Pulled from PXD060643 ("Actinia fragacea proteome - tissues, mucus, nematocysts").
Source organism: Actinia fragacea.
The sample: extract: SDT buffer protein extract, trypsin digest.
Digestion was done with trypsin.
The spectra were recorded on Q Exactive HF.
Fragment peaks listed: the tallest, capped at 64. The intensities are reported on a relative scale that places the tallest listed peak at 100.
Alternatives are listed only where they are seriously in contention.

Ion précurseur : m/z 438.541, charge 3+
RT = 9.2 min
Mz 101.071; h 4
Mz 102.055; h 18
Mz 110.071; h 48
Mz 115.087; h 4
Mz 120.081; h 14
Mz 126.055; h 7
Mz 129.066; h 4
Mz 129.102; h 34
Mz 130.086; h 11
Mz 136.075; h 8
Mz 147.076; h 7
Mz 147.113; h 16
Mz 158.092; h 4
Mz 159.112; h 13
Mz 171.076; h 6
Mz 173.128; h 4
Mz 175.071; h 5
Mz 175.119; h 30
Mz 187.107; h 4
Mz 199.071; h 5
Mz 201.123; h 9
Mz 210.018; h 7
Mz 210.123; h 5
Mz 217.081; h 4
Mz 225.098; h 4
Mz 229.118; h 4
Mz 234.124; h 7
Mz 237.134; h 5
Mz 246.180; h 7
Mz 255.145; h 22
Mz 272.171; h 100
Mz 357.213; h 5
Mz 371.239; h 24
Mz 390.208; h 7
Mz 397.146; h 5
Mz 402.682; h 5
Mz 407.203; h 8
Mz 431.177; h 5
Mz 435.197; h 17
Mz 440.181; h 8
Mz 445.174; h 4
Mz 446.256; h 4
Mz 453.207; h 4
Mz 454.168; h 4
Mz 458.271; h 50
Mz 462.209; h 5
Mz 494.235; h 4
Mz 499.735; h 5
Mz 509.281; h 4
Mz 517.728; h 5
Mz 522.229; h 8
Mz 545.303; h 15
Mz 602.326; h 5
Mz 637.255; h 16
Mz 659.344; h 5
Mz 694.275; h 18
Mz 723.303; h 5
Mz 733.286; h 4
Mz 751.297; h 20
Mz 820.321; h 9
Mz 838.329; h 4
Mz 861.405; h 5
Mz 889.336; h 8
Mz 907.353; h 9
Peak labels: 175.119 = y1 +R, 272.171 = y2 +P, 371.239 = y3 +V, 458.271 = y4 +S, 545.303 = y5 +S, 602.326 = y6 +G, 659.344 = y7 +G, 861.405 = y9 +SD, 499.735 = y10(2+) +H, 217.081 = b2 +ES, 453.207 = b4 +VH, 158.092 = y1-17, 255.145 = y2-17, 199.071 = b2-18, 435.197 = b4-18, 522.229 = b5-18, 637.255 = b6-18, 694.275 = b7-18, 751.297 = b8-18, 838.329 = b9-18, 102.055 = a1, 147.076 = internal SS-28, 159.112 = internal SV-28, 175.071 = internal SS, 187.107 = internal SV, 225.098 = internal HS, 237.134 = internal VH, 397.146 = internal HSDG, 110.071 = imm H
Candidate: ESVHSDGGSSVPR
Estimated confidence: high
Mods: none
Molecular formula: C52H84N18O22
Intensity explained: 65%
Cleavages seen: 10 of 12
Protein: Uncharacterized protein LOC116308308 isoform X1 (LOC116308308, A0A6P8J4E8)
Position in protein: 343-355
Measured neutral mass: 1312.601 Da
Stretches of unproven order: E1-S2, S5-D6